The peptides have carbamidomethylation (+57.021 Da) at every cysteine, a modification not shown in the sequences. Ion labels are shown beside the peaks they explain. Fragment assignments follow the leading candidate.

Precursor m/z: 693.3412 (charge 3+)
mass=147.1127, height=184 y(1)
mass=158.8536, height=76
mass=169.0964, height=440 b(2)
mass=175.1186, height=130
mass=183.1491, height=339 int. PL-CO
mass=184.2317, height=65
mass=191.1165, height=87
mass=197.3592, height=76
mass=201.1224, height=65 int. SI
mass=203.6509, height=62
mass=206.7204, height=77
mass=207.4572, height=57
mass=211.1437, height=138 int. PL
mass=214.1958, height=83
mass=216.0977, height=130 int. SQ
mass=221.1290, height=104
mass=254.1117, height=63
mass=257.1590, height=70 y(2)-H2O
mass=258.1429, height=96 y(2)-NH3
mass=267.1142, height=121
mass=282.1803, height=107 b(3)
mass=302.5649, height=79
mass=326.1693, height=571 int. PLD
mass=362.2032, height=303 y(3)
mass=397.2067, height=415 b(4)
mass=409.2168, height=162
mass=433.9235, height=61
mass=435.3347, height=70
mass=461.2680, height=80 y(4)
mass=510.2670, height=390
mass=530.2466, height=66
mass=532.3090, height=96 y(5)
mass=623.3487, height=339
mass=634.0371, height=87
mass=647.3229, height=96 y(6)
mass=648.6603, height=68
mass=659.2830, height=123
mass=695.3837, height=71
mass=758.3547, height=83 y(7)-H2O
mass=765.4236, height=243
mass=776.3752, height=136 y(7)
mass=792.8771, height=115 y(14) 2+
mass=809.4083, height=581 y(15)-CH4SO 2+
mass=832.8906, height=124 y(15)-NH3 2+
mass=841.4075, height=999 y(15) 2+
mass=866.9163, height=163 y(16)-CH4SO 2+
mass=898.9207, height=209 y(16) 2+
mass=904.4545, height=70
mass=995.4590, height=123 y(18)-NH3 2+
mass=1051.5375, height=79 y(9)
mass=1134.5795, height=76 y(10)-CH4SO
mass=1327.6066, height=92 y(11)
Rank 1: APLDPGSIEM(+15.99)FKEDAVSQK
Certainty: secure
Molecular formula: C90H144N22O32S; Calculated mass: 2077.0038 Da; Error: -1.0 ppm; Share of listed intensity explained: 68%; Bonds covered: 12 of 18; Protein match: D-lactate dehydratase (ASPBRDRAFT_55425, A0A1L9UKH0); Species: Aspergillus brasiliensis; Order not shown by the fragments: A1-P2, G6-I8, E9-M10, F11-K12, S17-Q18

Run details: The sample is from Aspergillus brasiliensis CBS 101740. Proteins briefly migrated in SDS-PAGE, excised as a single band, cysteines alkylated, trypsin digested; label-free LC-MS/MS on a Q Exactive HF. Sample details: strain: CBS 101740; material: conidia; treatment: pulsed light; dose: 1.24 J/cm2. Digested with trypsin. The measurements were made on Q Exactive HF.